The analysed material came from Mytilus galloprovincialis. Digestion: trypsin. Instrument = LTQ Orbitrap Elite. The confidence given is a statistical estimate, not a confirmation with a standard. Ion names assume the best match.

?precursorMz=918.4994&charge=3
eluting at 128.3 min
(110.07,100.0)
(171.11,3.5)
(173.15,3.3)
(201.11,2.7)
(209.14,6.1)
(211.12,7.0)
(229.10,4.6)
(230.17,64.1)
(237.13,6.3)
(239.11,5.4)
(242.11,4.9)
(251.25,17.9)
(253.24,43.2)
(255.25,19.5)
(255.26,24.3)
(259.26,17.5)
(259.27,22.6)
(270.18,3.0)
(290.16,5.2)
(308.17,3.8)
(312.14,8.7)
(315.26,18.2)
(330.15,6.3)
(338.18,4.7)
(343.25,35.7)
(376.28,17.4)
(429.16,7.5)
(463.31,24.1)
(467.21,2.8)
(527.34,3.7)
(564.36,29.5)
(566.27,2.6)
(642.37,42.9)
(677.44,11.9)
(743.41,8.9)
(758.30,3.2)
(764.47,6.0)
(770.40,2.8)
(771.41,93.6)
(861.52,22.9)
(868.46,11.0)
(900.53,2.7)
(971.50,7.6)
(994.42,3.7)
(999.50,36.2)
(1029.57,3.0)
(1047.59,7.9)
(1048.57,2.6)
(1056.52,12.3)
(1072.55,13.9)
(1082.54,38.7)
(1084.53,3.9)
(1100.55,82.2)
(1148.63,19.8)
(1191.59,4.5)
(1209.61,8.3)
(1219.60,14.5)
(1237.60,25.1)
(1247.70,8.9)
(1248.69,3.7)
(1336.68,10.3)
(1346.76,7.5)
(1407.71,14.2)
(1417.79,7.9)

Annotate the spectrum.
110.07 Imm-H, 171.11 int. VA, 201.11 int. PM-CO, 209.14 int. HV-CO, 211.12 int. TH-CO, 229.10 int. PM, 230.17 cleaved tag, 237.13 int. HV, 239.11 int. TH, 242.11 int. GPS, 270.18 int. VAV, 308.17 int. HVA, 312.14 int. PMT-H2O, 315.26 a1, 330.15 int. PMT, 338.18 int. THV, 343.25 b1, 376.28 y1, 429.16 int. PSDE, 463.31 y2, 467.21 int. PMTH, 527.34 b3, 564.36 y3, 642.37 b4, 677.44 y4, 743.41 a5, 764.47 y5, 771.41 b5, 861.52 y6, 868.46 b6, 900.53 y7-H2O, 971.50 a7, 999.50 b7, 1029.57 y8-H2O, 1047.59 y8, 1072.55 a8, 1082.54 b8-H2O, 1100.55 b8, 1148.63 y9, 1209.61 a9, 1219.60 b9-H2O, 1237.60 b9, 1247.70 y10, 1336.68 b10, 1407.71 b11

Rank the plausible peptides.
[+229.1629]-LPSDEPMTHVAVVTEGPSLTSK[+229.1629]
Conf.: confident

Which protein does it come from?
Ubiquinol-cytochrome c reductase core subunit 2 (MGAL_10B022994, A0A8B6BL03), residues 265 to 286; the same sequence is also encoded elsewhere (other genes: 1).